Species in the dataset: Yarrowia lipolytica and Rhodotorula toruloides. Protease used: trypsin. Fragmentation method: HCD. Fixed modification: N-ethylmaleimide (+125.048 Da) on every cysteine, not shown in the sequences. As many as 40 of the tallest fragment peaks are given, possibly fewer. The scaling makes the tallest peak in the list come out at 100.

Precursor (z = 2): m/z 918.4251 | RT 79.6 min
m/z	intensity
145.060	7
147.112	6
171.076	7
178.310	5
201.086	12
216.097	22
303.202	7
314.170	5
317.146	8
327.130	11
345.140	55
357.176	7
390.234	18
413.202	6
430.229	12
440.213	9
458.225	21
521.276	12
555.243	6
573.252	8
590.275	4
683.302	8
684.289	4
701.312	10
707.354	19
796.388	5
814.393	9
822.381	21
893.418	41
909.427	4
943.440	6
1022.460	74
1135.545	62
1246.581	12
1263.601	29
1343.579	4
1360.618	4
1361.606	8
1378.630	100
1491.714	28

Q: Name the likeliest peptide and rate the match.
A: SGAEIDQLEADWMSGVK
ID confidence: firm

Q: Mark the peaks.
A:
mz,ion
145.06,b2
147.11,y1
201.09,int AE
216.10,b3
303.20,y3
314.17,int AEI
317.15,a4
327.13,b4-H2O
345.14,b4
357.18,int IDQ
390.23,y4
430.23,a5
440.21,b5-H2O
458.23,b5
521.28,y5
555.24,b6-H2O
573.25,b6
683.30,b7-H2O
684.29,b7-NH3
701.31,b7
707.35,y6
796.39,b8-H2O
814.39,b8
822.38,y7
893.42,y8
909.43,p-H2O++
943.44,b9
1022.46,y9
1135.55,y10
1246.58,y11-NH3
1263.60,y11
1360.62,y12-H2O
1361.61,y12-NH3
1378.63,y12
1491.71,y13

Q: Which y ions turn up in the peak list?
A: y1, y3, y4, y5, y6, y7, y8, y9, y10, y11, y12 and y13.

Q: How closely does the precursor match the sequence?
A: -2.8 ppm, based on a calculated m/z of 918.4276.